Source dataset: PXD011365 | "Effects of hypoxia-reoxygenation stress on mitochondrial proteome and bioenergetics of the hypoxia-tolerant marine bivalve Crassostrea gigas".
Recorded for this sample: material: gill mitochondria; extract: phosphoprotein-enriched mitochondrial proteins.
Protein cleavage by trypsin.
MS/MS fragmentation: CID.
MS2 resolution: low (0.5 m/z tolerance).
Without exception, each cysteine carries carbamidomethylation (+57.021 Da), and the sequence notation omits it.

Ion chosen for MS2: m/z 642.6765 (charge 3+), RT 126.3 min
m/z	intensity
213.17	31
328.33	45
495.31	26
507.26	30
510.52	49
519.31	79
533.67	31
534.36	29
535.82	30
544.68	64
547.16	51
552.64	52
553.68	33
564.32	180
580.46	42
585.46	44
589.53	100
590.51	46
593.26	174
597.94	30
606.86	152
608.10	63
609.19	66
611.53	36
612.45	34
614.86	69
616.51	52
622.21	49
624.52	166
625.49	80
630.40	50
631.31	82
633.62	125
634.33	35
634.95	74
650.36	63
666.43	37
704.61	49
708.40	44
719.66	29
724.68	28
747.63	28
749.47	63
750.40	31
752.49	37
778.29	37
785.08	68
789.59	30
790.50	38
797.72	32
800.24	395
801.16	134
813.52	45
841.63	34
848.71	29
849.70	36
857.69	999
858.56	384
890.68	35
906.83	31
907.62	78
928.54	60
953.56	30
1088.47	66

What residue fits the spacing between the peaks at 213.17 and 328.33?
gap=115.16; residue=aspartate (D); residue mass=115.03

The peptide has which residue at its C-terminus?
Lysine (K)

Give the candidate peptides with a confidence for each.
- LVDPERPLVSAVMGEWK (high, 99%)

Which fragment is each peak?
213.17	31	b2
328.33	45	b3
495.31	26	n/a
507.26	30	n/a
510.52	49	b9^2+
519.31	79	y4
533.67	31	n/a
534.36	29	n/a
535.82	30	n/a
544.68	64	n/a
547.16	51	n/a
552.64	52	n/a
553.68	33	n/a
564.32	180	n/a
580.46	42	n/a
585.46	44	n/a
589.53	100	b11^2+
590.51	46	n/a
593.26	174	n/a
597.94	30	n/a
606.86	152	n/a
608.10	63	n/a
609.19	66	n/a
611.53	36	n/a
612.45	34	n/a
614.86	69	n/a
616.51	52	n/a
622.21	49	n/a
624.52	166	n/a
625.49	80	n/a
630.40	50	n/a
631.31	82	n/a
633.62	125	n/a
634.33	35	n/a
634.95	74	n/a
650.36	63	y5
666.43	37	n/a
704.61	49	b13^2+
708.40	44	n/a
719.66	29	n/a
724.68	28	n/a
747.63	28	n/a
749.47	63	y6
750.40	31	y6 isotope
752.49	37	n/a
778.29	37	n/a
785.08	68	n/a
789.59	30	n/a
790.50	38	b7-NH3
797.72	32	n/a
800.24	395	y14^2+
801.16	134	n/a
813.52	45	n/a
841.63	34	n/a
848.71	29	n/a
849.70	36	n/a
857.69	999	y15^2+
858.56	384	n/a
890.68	35	n/a
906.83	31	n/a
907.62	78	n/a
928.54	60	n/a
953.56	30	n/a
1088.47	66	n/a

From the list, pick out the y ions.
y4, y5, y6, y14 and y15.

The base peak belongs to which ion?
m/z 857.69, ion y15^2+, the last 15 residues (DPERPLVSAVMGEWK), charge 2+.